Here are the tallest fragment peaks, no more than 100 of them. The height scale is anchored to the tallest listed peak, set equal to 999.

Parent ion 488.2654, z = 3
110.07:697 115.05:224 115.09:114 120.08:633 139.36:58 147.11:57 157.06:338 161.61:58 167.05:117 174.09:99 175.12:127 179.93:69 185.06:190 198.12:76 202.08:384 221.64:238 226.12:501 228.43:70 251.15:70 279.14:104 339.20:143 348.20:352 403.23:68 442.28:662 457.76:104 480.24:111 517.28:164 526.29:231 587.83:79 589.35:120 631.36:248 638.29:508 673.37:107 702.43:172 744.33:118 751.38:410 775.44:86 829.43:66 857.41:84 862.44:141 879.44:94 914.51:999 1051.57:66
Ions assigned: y_1 (175.12); y_4 (442.28); y_4(2+) (221.64); y_5 (589.35); y_6 (702.43); y_8 (914.51); y_8(2+) (457.76); y_9 (1051.57); y_9(2+) (526.29); y_11(2+) (631.36); b_2 (202.08); y_9-18(2+) (517.28); b_2-17 (185.06); b_7-17 (744.33); a_2 (174.09); int. LH (251.15); int. PLH (348.20); int. PLHPDI (673.37); imm(H) (110.07); imm(F) (120.08)
Candidates:
#1 SNPLHPDIFPGLR [99%]
Matched intensity: 62%; Cleavages seen: 7 of 12; From protein: Sphingosine-1-phosphate lyase 1 (Sgpl1, Q8CHN6); Residues: 170-182; Protein's organism: Rattus norvegicus; Termini: one end was not made by the enzyme; Order not fixed by the main ion series: S1-N2, P3-L4, P6-D7, P10-L12

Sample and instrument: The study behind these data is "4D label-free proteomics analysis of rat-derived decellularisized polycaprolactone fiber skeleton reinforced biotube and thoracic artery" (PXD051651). The sample was obtained from Rattus norvegicus. Conditions of this sample: material: decellularized polycaprolactone fiber reinforced biotube. Protein cleavage by trypsin. MS instrument: Orbitrap Fusion | fragmentation: HCD.